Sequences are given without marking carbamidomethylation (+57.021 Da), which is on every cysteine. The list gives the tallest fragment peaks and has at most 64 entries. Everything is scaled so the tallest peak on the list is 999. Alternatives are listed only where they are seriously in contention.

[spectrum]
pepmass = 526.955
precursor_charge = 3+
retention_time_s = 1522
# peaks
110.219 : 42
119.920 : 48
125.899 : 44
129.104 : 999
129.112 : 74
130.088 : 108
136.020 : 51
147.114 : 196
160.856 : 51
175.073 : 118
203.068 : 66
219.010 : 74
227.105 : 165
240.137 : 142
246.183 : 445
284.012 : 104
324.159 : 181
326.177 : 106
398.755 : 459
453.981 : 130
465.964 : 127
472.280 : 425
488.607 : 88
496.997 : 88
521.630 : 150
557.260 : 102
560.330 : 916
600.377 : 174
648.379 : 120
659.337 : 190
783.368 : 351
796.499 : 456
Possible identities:
#1 N[Deamidated]SEKPPEPVKPEVK 0.99
Modifications: deamidation on N1
Elemental formula: C70H115N17O24
Theoretical neutral mass: 1577.8301 Da
Protein match: Cysteine and histidine-rich domain-containing protein 1 (CHORDC1, Q9UHD1)
Measured neutral mass: 1577.843 Da
Labelled peaks: y1 147.114, y2 246.183, y4 472.280, y5 600.377, y7 796.499, y7++ 398.755, y10++ 560.330, b2 203.068, b5 557.260, y1-H2O 129.104, y1-NH3 130.088, a2 175.073, internal-PE 227.105, internal-PPE 324.159, internal-EPV 326.177, internal-PPEPVK 648.379

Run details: Origin (species): Homo sapiens. Method used for fragmentation: HCD.